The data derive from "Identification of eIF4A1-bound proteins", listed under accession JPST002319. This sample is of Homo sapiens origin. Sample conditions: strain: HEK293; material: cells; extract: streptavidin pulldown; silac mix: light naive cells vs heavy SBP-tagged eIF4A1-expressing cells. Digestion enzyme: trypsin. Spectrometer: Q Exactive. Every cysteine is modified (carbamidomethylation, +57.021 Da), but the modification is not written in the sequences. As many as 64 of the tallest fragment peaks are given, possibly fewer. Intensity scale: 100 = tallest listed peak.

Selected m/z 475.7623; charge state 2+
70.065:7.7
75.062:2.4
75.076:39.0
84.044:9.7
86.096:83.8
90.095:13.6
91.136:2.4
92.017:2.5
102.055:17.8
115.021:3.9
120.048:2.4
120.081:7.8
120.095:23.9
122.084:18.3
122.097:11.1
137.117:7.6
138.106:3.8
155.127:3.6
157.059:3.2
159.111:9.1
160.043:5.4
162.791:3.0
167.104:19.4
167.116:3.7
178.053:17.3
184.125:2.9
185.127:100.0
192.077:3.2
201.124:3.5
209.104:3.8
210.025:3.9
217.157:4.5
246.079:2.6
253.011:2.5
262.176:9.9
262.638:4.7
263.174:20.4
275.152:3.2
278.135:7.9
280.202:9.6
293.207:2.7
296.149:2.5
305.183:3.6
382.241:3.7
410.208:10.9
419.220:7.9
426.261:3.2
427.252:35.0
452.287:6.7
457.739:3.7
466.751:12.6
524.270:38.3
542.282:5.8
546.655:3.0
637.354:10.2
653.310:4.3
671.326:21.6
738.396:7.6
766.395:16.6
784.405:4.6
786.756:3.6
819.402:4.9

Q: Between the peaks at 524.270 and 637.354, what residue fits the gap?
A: The spacing comes out at 113.084. That corresponds to leucine or isoleucine (L/I), residue mass 113.084.

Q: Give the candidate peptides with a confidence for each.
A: LR[+10.0083]EDLER[+10.0083]
Est. probability: 0.99
Lower-ranked matches: none in contention

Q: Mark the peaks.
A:
| m/z | ion |
|---|---|
| 185.127 | y1 |
| 86.096 | immonium L/I |
| 524.270 | b4 |
| 427.252 | y3 |
| 671.326 | y5 |
| 263.174 | b2-NH3 |
| 102.055 | immonium E |
| 766.395 | b6 |
| 466.751 | precursor-H2O^2+ |
| 637.354 | b5 |
| 84.044 | immonium E-H2O |
| 280.202 | b2 |
| 419.220 | y6^2+ |
| 542.282 | y4 |
| 262.638 | b4^2+ |
| 653.310 | y5-H2O |
| 167.116 | y1-H2O |

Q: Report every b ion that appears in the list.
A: b2, b4, b5 and b6.